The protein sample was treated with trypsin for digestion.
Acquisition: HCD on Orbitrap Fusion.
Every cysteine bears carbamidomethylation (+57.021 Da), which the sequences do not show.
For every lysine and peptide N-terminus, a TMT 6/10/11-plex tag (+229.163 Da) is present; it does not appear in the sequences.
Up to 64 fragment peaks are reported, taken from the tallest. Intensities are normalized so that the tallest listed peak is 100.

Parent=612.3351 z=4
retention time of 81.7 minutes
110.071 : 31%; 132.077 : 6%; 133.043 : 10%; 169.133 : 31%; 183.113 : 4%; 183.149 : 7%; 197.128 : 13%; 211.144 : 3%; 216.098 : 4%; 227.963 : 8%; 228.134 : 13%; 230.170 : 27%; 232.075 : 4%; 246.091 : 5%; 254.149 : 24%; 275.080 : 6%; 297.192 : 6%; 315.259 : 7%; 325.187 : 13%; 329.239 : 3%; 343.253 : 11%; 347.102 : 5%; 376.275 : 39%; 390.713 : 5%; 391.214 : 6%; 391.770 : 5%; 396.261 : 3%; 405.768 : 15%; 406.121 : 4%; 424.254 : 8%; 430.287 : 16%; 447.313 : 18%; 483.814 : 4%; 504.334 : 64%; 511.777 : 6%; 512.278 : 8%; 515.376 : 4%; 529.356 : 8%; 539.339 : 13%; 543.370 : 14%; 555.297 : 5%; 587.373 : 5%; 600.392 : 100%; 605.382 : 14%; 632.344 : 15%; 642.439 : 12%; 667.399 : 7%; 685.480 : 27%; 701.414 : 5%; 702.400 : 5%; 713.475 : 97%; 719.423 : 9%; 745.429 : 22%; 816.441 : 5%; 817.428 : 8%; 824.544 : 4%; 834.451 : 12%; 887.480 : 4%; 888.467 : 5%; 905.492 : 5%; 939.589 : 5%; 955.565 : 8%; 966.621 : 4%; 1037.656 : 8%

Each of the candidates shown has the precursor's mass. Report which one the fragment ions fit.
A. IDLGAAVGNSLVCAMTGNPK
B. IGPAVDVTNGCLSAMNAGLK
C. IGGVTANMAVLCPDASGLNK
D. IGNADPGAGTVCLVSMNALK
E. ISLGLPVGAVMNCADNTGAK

Choice E (ISLGLPVGAVMNCADNTGAK). Totals of matched b and y ions: 4 for A, 2 for B, 2 for C, 2 for D and 14 for E.

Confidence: secure
Assignments:
376.275 y1
447.313 y2
504.334 y3
605.382 y4
719.423 y5
834.451 y6
905.492 y7
343.253 b1
430.287 b2
543.370 b3
600.392 b4
713.475 b5
966.621 b8
1037.656 b9
587.373 y4-H2O
701.414 y5-H2O
702.400 y5-NH3
816.441 y6-H2O
817.428 y6-NH3
887.480 y7-H2O
888.467 y7-NH3
315.259 a1
515.376 a3
685.480 a5
169.133 PV-CO internal
183.149 LP-CO internal
197.128 PV internal
211.144 LP internal
216.098 NT internal
228.134 VGA internal
232.075 CA internal
246.091 MN internal
254.149 PVG internal
275.080 NC internal
325.187 PVGA internal
347.102 CAD internal
406.121 MNC internal
424.254 PVGAV internal
555.297 PVGAVM internal
133.043 immonium C(cam)
230.170 cleaved tag